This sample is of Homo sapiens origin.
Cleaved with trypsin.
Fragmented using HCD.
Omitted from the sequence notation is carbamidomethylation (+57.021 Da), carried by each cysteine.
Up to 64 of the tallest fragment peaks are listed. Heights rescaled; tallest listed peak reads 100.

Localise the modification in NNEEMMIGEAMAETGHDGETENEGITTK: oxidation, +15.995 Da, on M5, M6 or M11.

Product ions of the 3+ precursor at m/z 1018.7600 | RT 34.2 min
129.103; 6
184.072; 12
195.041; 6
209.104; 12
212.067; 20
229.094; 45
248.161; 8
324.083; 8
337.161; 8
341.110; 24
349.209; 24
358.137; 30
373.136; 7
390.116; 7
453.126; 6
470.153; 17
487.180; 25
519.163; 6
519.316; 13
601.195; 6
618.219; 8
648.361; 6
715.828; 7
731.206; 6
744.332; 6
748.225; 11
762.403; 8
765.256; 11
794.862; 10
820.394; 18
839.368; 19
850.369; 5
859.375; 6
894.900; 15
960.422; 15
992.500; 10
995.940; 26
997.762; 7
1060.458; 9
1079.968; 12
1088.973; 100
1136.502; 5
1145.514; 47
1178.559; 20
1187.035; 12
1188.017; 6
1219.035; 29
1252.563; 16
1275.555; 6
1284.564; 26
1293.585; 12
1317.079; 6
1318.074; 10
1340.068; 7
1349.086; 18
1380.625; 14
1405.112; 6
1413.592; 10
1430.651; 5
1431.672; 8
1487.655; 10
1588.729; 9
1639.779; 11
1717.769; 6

For b5 at 618.219 and y23++ at 1219.035, M6 gives a match and placement on M5 gives none. y19++ at 995.940, y21++ at 1088.973 and y22++ at 1145.514 can be matched with the modification on M6, but not with it on M11. With the modification at M6, the peptide reads NNEEMM[Oxidation]IGEAMAETGHDGETENEGITTK.

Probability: 0.99
Explained peaks:
- 248.161: y2
- 349.209: y3
- 519.316: y5
- 648.361: y6
- 762.403: y7
- 992.500: y9
- 1178.559: y11
- 1293.585: y12
- 1430.651: y13
- 715.828: y13++
- 1487.655: y14
- 744.332: y14++
- 1588.729: y15
- 794.862: y15++
- 1717.769: y16
- 859.375: y16++
- 894.900: y17++
- 960.422: y18++
- 995.940: y19++
- 1060.458: y20++
- 1088.973: y21++
- 1145.514: y22++
- 1219.035: y23++
- 1284.564: y24++
- 1349.086: y25++
- 1413.592: y26++
- 229.094: b2
- 358.137: b3
- 487.180: b4
- 618.219: b5
- 765.256: b6
- 129.103: y1-H2O
- 850.369: y16-H2O++
- 1079.968: y21-H2O++
- 1136.502: y22-H2O++
- 1187.035: y23-CH4SO++
- 1317.079: y25-CH4SO++
- 1340.068: y25-H2O++
- 212.067: b2-NH3
- 341.110: b3-NH3
- 470.153: b4-NH3
- 601.195: b5-NH3
- 748.225: b6-NH3
- 373.136: int NEE